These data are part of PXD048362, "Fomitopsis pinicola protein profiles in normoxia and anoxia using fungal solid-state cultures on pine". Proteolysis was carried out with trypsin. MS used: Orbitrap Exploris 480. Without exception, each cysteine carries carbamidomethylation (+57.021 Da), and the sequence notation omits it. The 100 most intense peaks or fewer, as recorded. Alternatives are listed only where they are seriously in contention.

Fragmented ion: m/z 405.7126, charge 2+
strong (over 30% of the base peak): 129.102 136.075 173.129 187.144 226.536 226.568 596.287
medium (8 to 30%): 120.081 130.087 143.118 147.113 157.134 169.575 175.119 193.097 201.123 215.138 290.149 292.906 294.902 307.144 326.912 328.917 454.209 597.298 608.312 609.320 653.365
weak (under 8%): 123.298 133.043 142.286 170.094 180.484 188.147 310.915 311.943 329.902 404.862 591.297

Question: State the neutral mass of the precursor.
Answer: 809.411 Da, where the mass equals 2 times (m/z − 1.00728).

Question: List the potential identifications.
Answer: TIAAFCK
P(correct): 0.90
Lower-ranked matches: n/a

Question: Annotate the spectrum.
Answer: 147.11 y1 +K, 307.14 y2 +C, 454.21 y3 +F, 596.29 y5 +AA, 215.14 b2 +TI, 129.10 y1-H2O, 130.09 y1-NH3, 187.14 a2, 290.15 internal-AAF, 120.08 immonium F, 133.04 immonium C(cam), 188.15 a2 isotope